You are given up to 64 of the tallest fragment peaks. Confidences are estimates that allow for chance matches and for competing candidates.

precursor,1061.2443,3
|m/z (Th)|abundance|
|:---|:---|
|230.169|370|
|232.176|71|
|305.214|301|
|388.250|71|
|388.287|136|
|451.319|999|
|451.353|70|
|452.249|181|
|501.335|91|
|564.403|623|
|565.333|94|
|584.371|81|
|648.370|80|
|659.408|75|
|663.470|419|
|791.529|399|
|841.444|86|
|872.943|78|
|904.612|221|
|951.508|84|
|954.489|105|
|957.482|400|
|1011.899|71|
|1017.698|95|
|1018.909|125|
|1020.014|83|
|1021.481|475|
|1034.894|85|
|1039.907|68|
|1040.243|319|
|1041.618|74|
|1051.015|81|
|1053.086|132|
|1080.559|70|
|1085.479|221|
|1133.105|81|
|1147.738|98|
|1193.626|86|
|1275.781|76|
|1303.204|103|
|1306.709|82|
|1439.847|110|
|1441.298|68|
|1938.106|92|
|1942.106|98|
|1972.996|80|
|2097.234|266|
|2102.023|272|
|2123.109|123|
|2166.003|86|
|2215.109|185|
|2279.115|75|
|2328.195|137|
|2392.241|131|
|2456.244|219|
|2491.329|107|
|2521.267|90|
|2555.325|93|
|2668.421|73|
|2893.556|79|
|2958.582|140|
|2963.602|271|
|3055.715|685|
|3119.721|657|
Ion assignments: y1 (451.319) | y2 (564.403) | y3 (663.470) | y4 (791.529) | y5 (904.612) | y6 (1017.698) | y8 (1275.781) | y12 (2097.234) | b1 (452.249) | b2 (565.333) | b6 (1085.479) | b2-64 (501.335) | b3-64 (648.370) | b6-64 (1021.481) | precursor-64^3+ (1039.907) | internal PEK(tmtpro)YE (951.508) | whole tag (305.214)
Likeliest peptide: (tmtpro)-M(ox)LM(ox)EEDPEK(tmtpro)YEELLQVIK(tmtpro) [confident, 99%]
PTMs: a TMTpro tag on the N-terminus, oxidation on M1, oxidation on M3, a TMTpro tag on K9 and a TMTpro tag on K18
Share of listed intensity explained: 40%
Bond coverage: 10 of 17
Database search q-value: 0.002
Taxon: Mus musculus
Precursor neutral mass: 3180.711 Da
Order not fixed by the main ion series: M3-D6, P7-Y10

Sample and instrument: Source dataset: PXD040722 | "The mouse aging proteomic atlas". The sample material stems from Mus musculus. Conditions of this sample: strain: C57BL/6J; genotype: wild type; mixed in run: ages 6, 15, 24 and 30 months. The protein sample was treated with trypsin for digestion. The mass spectrometer was Orbitrap Fusion Lumos.